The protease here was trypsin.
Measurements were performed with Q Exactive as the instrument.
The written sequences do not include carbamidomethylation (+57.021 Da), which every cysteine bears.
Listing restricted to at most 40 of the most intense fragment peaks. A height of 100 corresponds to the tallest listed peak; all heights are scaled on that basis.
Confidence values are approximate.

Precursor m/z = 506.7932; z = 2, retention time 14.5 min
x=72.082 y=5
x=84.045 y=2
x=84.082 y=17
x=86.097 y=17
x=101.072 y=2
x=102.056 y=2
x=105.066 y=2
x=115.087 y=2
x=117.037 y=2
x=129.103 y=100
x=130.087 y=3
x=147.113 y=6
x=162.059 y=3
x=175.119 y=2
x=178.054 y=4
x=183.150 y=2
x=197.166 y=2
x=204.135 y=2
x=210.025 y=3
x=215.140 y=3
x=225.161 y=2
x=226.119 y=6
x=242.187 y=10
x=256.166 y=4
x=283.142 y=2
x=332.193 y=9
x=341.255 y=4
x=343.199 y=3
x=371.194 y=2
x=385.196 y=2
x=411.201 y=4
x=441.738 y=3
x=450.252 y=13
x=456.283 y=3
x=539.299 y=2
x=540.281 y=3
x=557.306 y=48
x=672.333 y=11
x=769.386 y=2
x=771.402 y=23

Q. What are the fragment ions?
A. 147.113 is y1; 332.193 is y3; 557.306 is y5; 672.333 is y6; 771.402 is y7; 450.252 is y8^2; 242.187 is b2; 341.255 is b3; 456.283 is b4; 129.103 is y1-H2O; 130.087 is y1-NH3; 540.281 is y5-NH3; 441.738 is y8-NH3^2; 225.161 is b2-NH3; 226.119 is PQ internal; 283.142 is PQG internal; 343.199 is KVD internal; 411.201 is PQGQ internal; 72.082 is imm(V); 84.045 is imm(Q-NH3); 84.082 is imm(K-NH3); 86.097 is imm(L/I); 101.072 is imm(Q)

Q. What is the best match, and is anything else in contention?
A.
1. LKVDPQGQK (99%)

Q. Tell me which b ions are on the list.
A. b2, b3 and b4.

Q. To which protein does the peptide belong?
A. Chromosome 2, complete genome (FG04485.1, I1RKR9, Gibberella zeae), residues 96 to 104.